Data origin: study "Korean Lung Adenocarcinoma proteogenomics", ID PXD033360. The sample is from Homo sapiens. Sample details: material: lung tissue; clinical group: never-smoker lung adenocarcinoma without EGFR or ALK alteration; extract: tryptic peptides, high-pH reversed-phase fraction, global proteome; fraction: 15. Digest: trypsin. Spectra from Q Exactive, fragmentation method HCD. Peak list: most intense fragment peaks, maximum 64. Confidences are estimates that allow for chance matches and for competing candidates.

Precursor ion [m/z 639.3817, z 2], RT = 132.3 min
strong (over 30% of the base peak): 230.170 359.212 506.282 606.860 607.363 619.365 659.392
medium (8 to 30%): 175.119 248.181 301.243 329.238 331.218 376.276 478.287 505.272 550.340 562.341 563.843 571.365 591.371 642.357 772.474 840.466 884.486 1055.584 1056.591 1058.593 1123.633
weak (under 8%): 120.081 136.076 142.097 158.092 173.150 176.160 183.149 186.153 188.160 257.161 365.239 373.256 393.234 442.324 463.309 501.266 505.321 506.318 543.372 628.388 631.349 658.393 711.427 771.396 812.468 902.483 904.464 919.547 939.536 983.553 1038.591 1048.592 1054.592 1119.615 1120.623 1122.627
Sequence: [TMT6plex]-EFIPGEK[TMT6plex] (confidence 99%)
Elemental formula: C54[13C]8H98N10[15N]2O16
Calculated monoisotopic mass: 1276.7433 Da
Precursor mass error: +4.4 ppm
Matched intensity: 45%
Source protein: Polyadenylate-binding protein-interacting protein 2B (PAIP2B, Q9ULR5)
Taxon: Homo sapiens
Residues whose order the peaks leave open: none
Fragment matches:
mz,ion
376.28,y1
505.32,y2
562.34,y3
659.39,y4
772.47,y5
919.55,y6
359.21,b1
506.28,b2
619.37,b3
902.48,b6
331.22,a1
478.29,a2
591.37,a3
120.08,immonium F
230.17,whole tag